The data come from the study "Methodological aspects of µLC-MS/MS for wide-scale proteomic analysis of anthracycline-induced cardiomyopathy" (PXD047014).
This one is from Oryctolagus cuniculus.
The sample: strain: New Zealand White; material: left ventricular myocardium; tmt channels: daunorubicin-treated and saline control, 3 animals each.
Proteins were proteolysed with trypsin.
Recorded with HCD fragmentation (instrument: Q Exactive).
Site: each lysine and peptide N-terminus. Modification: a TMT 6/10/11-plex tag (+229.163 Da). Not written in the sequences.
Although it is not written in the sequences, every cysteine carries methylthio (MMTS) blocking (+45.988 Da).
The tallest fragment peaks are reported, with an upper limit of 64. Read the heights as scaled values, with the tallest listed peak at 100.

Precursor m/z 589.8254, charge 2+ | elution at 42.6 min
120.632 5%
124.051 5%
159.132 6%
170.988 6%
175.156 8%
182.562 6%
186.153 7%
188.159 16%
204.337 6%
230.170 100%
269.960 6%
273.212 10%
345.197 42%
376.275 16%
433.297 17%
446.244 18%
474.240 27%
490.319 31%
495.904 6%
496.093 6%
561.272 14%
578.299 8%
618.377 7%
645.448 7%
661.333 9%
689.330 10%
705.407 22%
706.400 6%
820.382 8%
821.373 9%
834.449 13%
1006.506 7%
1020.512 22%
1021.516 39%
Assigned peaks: 376.28 is y1 +K, 433.30 is y2 +G, 490.32 is y3 +G, 618.38 is y4 +Q, 705.41 is y5 +S, 834.45 is y6 +E, 345.20 is b1 +D, 474.24 is b2 +E, 561.27 is b3 +S, 689.33 is b4 +Q, 446.24 is a2, 661.33 is a4, 230.17 is tag ion
Potential peptides:
1. DESQGGK, secure
Molecular formula: C43[13C]8H85N11[15N]2O18; Monoisotopic mass: 1177.6345 Da; Mass error: +1.5 ppm; Bond coverage: 6 of 6; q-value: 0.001; Organism: Oryctolagus cuniculus; Neutral mass: 1177.636 Da; Order taken from the database: none